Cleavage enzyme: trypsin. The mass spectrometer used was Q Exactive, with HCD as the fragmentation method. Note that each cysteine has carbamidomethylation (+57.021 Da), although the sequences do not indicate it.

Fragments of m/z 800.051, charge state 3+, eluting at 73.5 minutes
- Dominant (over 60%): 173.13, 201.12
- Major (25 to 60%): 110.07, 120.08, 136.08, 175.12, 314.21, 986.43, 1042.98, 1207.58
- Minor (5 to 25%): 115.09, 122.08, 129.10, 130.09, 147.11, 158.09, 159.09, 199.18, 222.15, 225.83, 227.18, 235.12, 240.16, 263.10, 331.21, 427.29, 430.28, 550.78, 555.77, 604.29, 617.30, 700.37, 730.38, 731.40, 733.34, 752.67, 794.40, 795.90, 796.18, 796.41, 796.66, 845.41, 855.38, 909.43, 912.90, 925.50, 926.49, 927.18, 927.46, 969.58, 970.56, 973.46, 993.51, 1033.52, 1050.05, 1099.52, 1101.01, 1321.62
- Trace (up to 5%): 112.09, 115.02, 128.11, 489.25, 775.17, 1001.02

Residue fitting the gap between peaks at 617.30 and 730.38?
Measured gap 113.08 versus residue mass 113.08: a match to leucine or isoleucine (L/I).

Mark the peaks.
y1 +R 175.12
y4 +AQD 489.25
y5 +Q 617.30
y6 +L 730.38
y7 +D 845.41
y8 +Q 973.46
y9++ +H 555.77
y10 +P 1207.58
y10++ 604.29
y11 +N 1321.62
y14++ +SDW 855.38
y15++ +D 912.90
y16++ +F 986.43
y17++ +I 1042.98
y18++ +I 1099.52
y18+++ 733.34
b2 +TV 201.12
b3 +I 314.21
b4 +I 427.29
y1-NH3 158.09
a2 173.13
int II-CO 199.18
int II 227.18
int FD 263.10
imm H 110.07
imm R-NH3 112.09
imm F 120.08
imm W 159.09

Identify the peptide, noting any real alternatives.
TVIIFDSDWNPHQDLQAQDR
Match confidence: 99%
Could also be: none found